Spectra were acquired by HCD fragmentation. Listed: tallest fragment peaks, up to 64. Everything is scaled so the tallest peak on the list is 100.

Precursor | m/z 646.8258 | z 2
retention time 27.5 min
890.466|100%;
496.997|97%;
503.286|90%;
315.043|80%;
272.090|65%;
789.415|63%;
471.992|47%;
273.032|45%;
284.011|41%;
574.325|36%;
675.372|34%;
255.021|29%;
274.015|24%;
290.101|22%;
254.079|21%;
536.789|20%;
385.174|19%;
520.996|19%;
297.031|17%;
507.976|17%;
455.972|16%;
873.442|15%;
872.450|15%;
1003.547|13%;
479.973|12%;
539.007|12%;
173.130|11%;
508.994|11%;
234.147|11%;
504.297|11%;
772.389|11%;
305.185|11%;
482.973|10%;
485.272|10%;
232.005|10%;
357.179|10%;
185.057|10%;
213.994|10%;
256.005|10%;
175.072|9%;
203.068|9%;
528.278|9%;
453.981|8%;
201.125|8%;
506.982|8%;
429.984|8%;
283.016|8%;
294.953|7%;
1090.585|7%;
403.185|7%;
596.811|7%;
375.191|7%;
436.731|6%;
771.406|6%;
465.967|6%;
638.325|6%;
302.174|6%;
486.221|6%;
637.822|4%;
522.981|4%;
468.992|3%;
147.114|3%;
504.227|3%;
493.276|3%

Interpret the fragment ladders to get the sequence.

In neutral form, the 2+ precursor at m/z 646.8258 has a mass of 1291.637 Da.

Starting from water plus a proton (19.018), the y series reads from the C-terminus:
y1 147.114: +128.096 = K
y2 234.147: +87.033 = S
y3 305.185: +71.038 = A
y5 503.286: +198.101 = maybe P + T; order not shown
y6 574.325: +71.039 = A
y7 675.372: +101.047 = T
y8 789.415: +114.043 = N
y9 890.466: +101.051 = T
y10 1003.547: +113.081 = L/I
y11 1090.585: +87.038 = S
Gap between the last y ion and the whole peptide (MH+): 202.06 = maybe A + M, or D + S; order not shown

The b ladder begins at 1.007 (a proton) and is read from the N-terminus:
b2 203.068: +202.061 = maybe A + M, or D + S; order not shown
b3 290.101: +87.033 = S
b4 403.185: +113.084 = L/I

That gives <gap 202.061>SLTNTA<gap 198.101>ASK; these steps do not settle the rest. L = Leu or Ile.

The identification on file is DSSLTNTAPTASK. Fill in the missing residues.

DS accounts for the 202.061 gap (calc. 202.059).
PT accounts for the 198.101 gap (calc. 198.100).
Total: 1291.626 Da calculated, 1291.637 Da from the precursor.

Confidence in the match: very high
Peak identities:
147.11: y(1)
173.13: int SL-CO
175.07: a(2)
185.06: b(2)-H2O
201.13: int SL
203.07: b(2)
234.15: y(2)
272.09: b(3)-H2O
290.10: b(3)
302.17: int SLT
305.19: y(3)
357.18: int PTAS
375.19: a(4)
385.17: b(4)-H2O
403.19: b(4)
436.73: y(9)-H2O 2+
485.27: y(5)-H2O
486.22: b(5)-H2O
493.28: y(10)-H2O 2+
503.29: y(5)
536.79: y(11)-H2O 2+
574.33: y(6)
637.82: prec-H2O 2+
675.37: y(7)
771.41: y(8)-H2O
772.39: y(8)-NH3
789.42: y(8)
872.45: y(9)-H2O
873.44: y(9)-NH3
890.47: y(9)
1003.55: y(10)
1090.59: y(11)